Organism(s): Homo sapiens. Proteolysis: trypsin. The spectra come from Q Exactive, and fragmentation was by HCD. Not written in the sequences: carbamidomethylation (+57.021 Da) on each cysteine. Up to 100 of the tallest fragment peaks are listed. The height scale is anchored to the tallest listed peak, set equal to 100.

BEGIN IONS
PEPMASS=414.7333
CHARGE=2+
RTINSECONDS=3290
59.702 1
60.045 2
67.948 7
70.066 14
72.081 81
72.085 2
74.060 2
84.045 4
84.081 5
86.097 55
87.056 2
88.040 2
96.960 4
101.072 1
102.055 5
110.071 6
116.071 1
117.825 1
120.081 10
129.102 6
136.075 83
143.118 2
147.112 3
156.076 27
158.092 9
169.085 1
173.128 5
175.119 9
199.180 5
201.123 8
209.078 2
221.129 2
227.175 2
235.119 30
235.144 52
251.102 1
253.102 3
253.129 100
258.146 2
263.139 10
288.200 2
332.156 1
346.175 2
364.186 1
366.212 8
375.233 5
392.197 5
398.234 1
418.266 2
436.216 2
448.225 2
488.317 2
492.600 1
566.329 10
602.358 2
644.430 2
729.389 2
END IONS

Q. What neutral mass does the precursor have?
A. In daltons, 827.452, from (m/z − 1.00728) × 2.

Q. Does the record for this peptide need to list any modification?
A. No, none.

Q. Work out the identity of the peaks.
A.
60.05  imm S
70.07  imm P
72.08  imm V
86.10  imm L/I
110.07  imm H
136.08  imm Y
156.08  y1
173.13  SI-CO internal
199.18  IL-CO internal
201.12  SI internal
227.18  IL internal
235.12  y2-H2O
235.14  a2
251.10  YS internal
253.13  y2
263.14  b2
332.16  b3-H2O
346.18  YSI-H2O internal
364.19  YSI internal
366.21  y3
566.33  y5
729.39  y6

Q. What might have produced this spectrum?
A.
#1 VYSILPH [95%]